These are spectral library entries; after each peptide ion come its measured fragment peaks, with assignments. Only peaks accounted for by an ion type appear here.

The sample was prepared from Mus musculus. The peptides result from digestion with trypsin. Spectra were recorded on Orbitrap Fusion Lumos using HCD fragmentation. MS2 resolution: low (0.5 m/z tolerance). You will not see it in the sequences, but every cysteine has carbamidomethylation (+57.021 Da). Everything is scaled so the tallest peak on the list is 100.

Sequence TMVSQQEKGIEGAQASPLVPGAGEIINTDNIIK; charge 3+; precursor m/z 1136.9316
129.1 16 y1-H2O
187.1 10 y3^2
233.2 9 b2
332.1 7 b3
487.2 4 y4
547.2 5 b5
680.6 9 b13^2
728.1 100 y14^2
744.5 19 b14^2
777.5 16 y15^2
780.0 21 b15^2
804.2 10 b7
814.6 21 b16-H2O^2
928.6 19 b18^2
1229.7 13 y11
1231.6 18 b11
1359.6 18 b13
1454.8 86 y14
1455.8 88 y14 iso1
1554.0 6 y15
1554.8 4 y15 iso1
1648.8 3 y16-H2O
1764.0 3 y17
Assignment confidence: near certain

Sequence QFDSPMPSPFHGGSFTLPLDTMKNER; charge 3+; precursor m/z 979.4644
175.2 5 y1
248.1 10 a2
258.2 3 b2-H2O
259.1 5 b2-NH3
276.1 7 b2
373.1 5 b3-H2O
389.7 3 y6^2
391.2 5 b3
460.2 6 b4-H2O
478.2 5 b4
552.3 18 y9^2
558.2 6 b5-NH3
608.8 3 y10^2
688.3 3 b6-H2O
689.3 3 b6-NH3
706.2 3 b6
744.6 5 y20^3
778.4 8 y6
779.3 5 y6 iso1
893.5 5 y7
973.8 100 prec-H2O^3
1103.6 34 y9
1104.6 19 y9 iso1
1116.3 41 y20^2
1230.3 37 y22^2
1273.8 20 y23^2
1317.7 6 y11
1318.7 4 y11 iso1
1331.4 21 y24^2
1472.5 1 b14
1665.8 1 y15
Assignment confidence: near certain

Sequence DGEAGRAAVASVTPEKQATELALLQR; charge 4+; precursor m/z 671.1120
173.1 36 b2
175.2 16 y1
302.1 10 b3
303.2 24 y2
355.2 18 b4-H2O
414.4 14 b9^2
416.3 45 y3
449.8 17 b10^2
493.3 16 b11^2
529.5 46 y4
530.4 13 y4 iso1
584.5 14 b13-H2O^2
593.7 16 b13^2
600.4 56 y5
601.4 21 y5 iso1
666.8 17 prec-H2O^4
713.5 34 y6
749.1 100 y13^2
799.6 65 y14^2
827.4 24 b9
842.4 22 y7
892.6 28 y16^2
898.5 26 b10
928.2 17 y17^2
967.5 26 b11-H2O
984.8 32 b20^2
1014.6 10 y9
1041.8 8 b21^2
1077.1 10 b22^2
1084.6 20 b12
1085.5 10 b12 iso1
1142.6 13 y10
1143.6 6 y10 iso1
1185.6 21 b13
1186.5 13 b13 iso1
1270.8 1 y11
1411.6 2 b15
1496.9 2 y13
Assignment confidence: near certain